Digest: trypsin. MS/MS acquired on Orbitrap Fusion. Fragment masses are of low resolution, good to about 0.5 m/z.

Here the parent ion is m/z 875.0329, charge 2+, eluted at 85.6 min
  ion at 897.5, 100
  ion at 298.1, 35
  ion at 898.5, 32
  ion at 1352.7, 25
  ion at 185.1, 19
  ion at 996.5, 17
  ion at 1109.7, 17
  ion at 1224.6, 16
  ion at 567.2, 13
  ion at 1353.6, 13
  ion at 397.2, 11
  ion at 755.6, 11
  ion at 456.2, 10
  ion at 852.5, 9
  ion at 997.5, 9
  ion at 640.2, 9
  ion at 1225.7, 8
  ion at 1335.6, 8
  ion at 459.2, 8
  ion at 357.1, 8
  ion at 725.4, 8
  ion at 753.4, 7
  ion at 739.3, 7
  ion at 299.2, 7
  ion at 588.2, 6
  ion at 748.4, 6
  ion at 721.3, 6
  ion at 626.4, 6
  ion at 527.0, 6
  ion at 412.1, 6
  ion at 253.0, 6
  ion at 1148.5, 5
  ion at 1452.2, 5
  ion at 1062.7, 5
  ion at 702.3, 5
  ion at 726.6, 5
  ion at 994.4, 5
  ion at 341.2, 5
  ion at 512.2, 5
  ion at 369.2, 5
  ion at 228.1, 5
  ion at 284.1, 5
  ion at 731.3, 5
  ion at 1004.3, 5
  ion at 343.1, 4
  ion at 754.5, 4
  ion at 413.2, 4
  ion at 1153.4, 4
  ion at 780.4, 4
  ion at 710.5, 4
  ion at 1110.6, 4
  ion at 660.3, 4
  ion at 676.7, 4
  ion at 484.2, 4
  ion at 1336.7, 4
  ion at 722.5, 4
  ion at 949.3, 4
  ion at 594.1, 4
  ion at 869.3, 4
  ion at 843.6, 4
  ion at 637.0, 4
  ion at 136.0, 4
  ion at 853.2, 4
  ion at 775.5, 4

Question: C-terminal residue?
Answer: Lysine, symbol K.

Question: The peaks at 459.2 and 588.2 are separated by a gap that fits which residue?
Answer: Spacing 129.0 -> glutamate (E), residue mass 129.0.

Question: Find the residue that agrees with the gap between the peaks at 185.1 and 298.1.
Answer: They sit 113.0 apart, and that matches leucine or isoleucine (L/I) (residue mass 113.1).

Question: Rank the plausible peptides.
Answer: IALVQDLVPVLEQIAK
Confidence in the match: 0.99

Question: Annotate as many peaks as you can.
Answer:
ion	m/z
y4	459.2
y5 +E	588.2
y8 +PVL	897.5
y9 +V	996.5
y10 +L	1109.7
y11 +D	1224.6
y12 +Q	1352.7
b2 +IA	185.1
b3 +L	298.1
b4 +V	397.2
b6 +QD	640.2
b7 +L	753.4
b8 +V	852.5
y12-NH3	1335.6
a4	369.2
a7	725.4
b7 13C	754.5
y8 13C	898.5
y9 13C	997.5
y10 13C	1110.6
y11 13C	1225.7
y12-NH3 13C	1336.7
y12 13C	1353.6

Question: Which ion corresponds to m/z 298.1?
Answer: Ion: b3. m/z: 298.1. Corresponds to the first 3 residues (IAL), charge 1+.

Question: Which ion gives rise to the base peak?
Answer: Ion y8 is the peak at m/z 897.5: the last 8 residues (PVLEQIAK), charge 1+.